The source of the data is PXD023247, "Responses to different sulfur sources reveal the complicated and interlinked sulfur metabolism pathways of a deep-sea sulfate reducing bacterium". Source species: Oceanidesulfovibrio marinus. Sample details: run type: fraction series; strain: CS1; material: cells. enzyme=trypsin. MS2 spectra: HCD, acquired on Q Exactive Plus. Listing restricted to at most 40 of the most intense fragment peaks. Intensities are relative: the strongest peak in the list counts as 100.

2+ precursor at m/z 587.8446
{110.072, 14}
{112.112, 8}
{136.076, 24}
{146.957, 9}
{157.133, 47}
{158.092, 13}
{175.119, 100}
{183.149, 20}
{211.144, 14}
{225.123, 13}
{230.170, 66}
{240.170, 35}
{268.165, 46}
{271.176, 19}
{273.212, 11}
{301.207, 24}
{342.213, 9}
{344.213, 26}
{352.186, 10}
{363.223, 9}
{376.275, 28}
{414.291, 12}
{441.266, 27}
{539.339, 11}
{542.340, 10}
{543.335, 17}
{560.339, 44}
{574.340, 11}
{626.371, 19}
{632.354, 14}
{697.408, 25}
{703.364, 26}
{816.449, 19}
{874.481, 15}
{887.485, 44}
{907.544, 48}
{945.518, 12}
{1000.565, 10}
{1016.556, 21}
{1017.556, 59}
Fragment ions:
m/z 175.119: y1 +R
m/z 632.354: y5
m/z 874.481: y7 +LE
m/z 301.207: b1 +[TMT6plex]-A
m/z 414.291: b2 +L
m/z 543.335: b3 +E
m/z 703.364: b4 +C[Carbamidomethyl]
m/z 816.449: b5 +L
m/z 887.485: b6 +A
m/z 1000.565: b7 +I
m/z 158.092: y1-NH3
m/z 271.176: y2-NH3
m/z 342.213: y3-NH3
m/z 273.212: a1
m/z 230.170: intact tag
Suggested sequence: [TMT6plex]-ALEC[Carbamidomethyl]LAIR
Probability: 99%
Not ruled out: none
Modifications: a TMT 6/10/11-plex tag on the N-terminus and carbamidomethylation on C4
Calculated mass: 1173.6743 Da
Share of listed intensity explained: 40%
Precursor neutral mass: 1173.675 Da
Termini: one end was not made by the enzyme
Order not shown by the fragments: none